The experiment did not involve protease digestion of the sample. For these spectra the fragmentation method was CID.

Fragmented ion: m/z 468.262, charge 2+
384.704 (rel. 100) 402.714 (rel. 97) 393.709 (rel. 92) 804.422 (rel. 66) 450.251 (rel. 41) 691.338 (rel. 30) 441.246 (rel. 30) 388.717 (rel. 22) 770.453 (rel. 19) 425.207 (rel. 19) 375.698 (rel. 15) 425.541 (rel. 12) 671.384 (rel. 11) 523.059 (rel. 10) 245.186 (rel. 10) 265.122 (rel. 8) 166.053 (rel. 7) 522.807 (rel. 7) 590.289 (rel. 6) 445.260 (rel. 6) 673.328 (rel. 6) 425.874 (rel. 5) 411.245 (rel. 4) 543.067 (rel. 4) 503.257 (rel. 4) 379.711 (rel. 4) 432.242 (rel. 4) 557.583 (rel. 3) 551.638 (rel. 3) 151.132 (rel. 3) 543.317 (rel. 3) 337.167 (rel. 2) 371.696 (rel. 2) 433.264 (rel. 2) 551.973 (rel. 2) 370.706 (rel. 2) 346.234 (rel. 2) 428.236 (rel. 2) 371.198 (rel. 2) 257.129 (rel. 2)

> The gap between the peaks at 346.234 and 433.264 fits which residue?
It works out to 87.030, which fits serine (S) (residue mass 87.032).

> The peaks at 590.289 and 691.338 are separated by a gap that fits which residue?
A residue mass of 101.048, that of threonine (T), matches the observed gap of 101.049.

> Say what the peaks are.
245.186,y2
337.167,b7-H2O^2+
346.234,y3
393.709,b8-H2O^2+
402.714,b8^2+
433.264,y4
503.257,b5
590.289,b6
673.328,b7-H2O
691.338,b7
804.422,b8

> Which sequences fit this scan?
1. GRTSTSTLL | 99%

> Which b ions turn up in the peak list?
b5, b6, b7 and b8.

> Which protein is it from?
Ubiquitin-associated protein 2-like (UBAP2L, Q14157), residues 711 to 719.

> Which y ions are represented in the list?
y2, y3 and y4.

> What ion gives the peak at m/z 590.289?
The peak at m/z 590.289 belongs to b6, i.e. the first 6 residues (GRTSTS), charge 1+.